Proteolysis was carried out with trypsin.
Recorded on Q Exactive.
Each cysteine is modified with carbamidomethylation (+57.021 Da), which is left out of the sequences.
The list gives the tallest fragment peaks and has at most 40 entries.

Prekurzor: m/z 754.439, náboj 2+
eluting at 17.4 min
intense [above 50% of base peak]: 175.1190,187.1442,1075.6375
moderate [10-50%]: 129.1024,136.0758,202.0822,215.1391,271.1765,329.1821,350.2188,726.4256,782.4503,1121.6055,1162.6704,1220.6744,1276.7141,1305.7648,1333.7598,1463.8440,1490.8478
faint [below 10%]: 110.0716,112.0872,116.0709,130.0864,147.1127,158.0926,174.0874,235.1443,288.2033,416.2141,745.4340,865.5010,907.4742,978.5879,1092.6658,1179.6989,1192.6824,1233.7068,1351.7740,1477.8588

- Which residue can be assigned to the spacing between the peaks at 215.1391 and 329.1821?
  Observed difference: 114.0430. Matching residue: asparagine (N). Residue mass: 114.0429.

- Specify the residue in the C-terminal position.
  Arginine, i.e. R.

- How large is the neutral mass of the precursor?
  1506.863 Da, where the mass equals 2 times (m/z − 1.00728).

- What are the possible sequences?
  TINSPLRPNQVIR - 99%

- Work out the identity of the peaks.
  175.12	y1 +R
288.20	y2 +I
726.43	y6
1092.67	y9 +PLR
1179.70	y10 +S
215.14	b2 +TI
329.18	b3 +N
416.21	b4 +S
782.45	b7 +PLR
1121.61	b10 +PNQ
1220.67	b11 +V
1333.76	b12 +I
158.09	y1-NH3
271.18	y2-NH3
865.50	y7-NH3
978.59	y8-NH3
1075.64	y9-NH3
1162.67	y10-NH3
1276.71	y11-NH3
187.14	a2
1192.68	a11
1305.76	a12
745.43	prec-H2O^2
174.09	internal NS-CO
202.08	internal NS
112.09	R-NH3 immonium

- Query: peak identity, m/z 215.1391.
  Ion: b2. m/z: 215.1391. Corresponds to the first 2 residues (TI), charge 1+.

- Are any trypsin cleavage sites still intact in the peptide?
  Missed cleavages: none.

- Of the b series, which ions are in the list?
  b2, b3, b4, b7, b10, b11 and b12.

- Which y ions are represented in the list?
  y1, y2, y6, y9 and y10.